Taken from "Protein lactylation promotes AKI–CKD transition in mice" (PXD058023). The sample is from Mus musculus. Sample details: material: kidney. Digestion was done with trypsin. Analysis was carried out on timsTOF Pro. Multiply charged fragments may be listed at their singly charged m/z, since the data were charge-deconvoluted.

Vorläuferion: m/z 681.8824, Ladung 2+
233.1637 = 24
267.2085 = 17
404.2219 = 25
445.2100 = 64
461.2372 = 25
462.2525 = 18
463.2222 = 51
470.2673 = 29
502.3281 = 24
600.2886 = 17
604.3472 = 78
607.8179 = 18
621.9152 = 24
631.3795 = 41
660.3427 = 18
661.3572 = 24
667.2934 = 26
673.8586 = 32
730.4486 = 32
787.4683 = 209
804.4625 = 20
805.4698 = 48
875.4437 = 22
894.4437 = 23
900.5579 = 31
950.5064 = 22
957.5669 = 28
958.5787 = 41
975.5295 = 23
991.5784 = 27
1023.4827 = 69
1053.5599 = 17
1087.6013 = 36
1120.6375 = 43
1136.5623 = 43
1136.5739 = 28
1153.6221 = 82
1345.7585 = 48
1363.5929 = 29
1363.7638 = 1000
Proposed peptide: ELYGIGVEK(+86.04)LR
Match confidence: good
Elemental formula: C62H103N15O19 | Share of listed intensity explained: 21% | Bonds covered: 7 of 10 | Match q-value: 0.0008 | Protein: Replication factor C subunit 3 (Rfc3, Q8R323) | Location: 58-68 | Protein's organism: Mus musculus
Assigned peaks: b4-H2O at 445.2100, b4 at 463.2222, y3 at 502.3281, y4 at 631.3795, y5 at 730.4486, y6 at 787.4683, y7 at 900.5579, y8 at 957.5669, y9 at 1120.6375